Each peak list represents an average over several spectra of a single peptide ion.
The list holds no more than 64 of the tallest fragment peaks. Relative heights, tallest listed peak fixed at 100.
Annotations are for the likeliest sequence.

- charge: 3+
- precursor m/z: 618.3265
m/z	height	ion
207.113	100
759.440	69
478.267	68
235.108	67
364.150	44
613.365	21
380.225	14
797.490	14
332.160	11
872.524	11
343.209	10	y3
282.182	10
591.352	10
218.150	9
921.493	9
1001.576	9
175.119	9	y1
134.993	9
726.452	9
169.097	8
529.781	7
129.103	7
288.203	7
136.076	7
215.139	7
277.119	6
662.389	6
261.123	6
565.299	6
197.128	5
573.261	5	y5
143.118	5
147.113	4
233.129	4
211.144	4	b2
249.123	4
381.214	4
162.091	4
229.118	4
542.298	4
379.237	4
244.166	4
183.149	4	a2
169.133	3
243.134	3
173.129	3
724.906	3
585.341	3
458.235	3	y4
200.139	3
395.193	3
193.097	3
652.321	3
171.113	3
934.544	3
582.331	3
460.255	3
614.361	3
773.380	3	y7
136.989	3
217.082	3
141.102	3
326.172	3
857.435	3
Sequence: IPPE[+15.9949]VLTSLNSIDDPAR, probability 90%
Calculated monoisotopic mass: 1851.9578 Da
Species: Escherichia coli

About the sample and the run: The sample derives from Escherichia coli. The data were collected using HCD fragmentation.